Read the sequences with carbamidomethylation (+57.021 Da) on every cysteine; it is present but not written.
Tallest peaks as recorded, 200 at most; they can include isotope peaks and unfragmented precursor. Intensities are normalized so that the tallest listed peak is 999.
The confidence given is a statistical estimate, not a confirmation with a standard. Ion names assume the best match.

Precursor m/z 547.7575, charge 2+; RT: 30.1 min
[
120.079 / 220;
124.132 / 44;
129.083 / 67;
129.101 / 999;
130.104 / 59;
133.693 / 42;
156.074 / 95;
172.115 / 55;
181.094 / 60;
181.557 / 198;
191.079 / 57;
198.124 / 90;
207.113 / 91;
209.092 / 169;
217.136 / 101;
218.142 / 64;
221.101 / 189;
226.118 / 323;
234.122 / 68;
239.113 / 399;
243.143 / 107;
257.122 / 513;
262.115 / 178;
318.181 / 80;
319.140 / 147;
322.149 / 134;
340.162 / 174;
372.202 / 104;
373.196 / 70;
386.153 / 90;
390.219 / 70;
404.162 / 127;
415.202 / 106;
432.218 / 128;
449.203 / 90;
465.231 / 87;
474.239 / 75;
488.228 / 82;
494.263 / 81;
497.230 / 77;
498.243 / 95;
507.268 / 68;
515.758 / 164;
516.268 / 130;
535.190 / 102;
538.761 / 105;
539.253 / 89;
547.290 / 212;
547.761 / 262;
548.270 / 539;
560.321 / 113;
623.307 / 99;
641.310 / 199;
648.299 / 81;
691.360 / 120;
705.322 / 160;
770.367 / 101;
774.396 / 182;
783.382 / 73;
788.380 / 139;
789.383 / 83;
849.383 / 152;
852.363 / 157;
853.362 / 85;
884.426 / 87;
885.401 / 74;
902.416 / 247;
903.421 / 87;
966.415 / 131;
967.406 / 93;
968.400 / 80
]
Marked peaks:
120.08  F immonium
226.12  b2-NH3
239.11  y2-H2O
243.14  b2
257.12  y2
318.18  internal-FGL
319.14  internal-NFG
340.16  y3-CH4SO
372.20  b3-H2O
386.15  y3-H2O
390.22  b3
404.16  y3
488.23  b8(2+)
515.76  precursor-CH4SO(2+)
535.19  y4
538.76  precursor-H2O(2+)
539.25  precursor-NH3(2+)
547.76  precursor(2+)
560.32  b5
641.31  y6-CH4SO
691.36  b6
774.40  b7-CH4SO
852.36  y7
853.36  y7 M+1
902.42  y8-CH4SO
903.42  y8-CH4SO M+1
966.42  y8
Proposed sequence: KNFGLMM(+15.99)HT (0.95)
PTMs: oxidation on M7 | Error: -4.0 ppm | Residues whose order the peaks leave open: G4-L5

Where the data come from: Taxonomy: Homo sapiens. Peptides analyzed as is, no protease digest. The measurements used Orbitrap Eclipse as the mass spectrometer and HCD for fragmentation.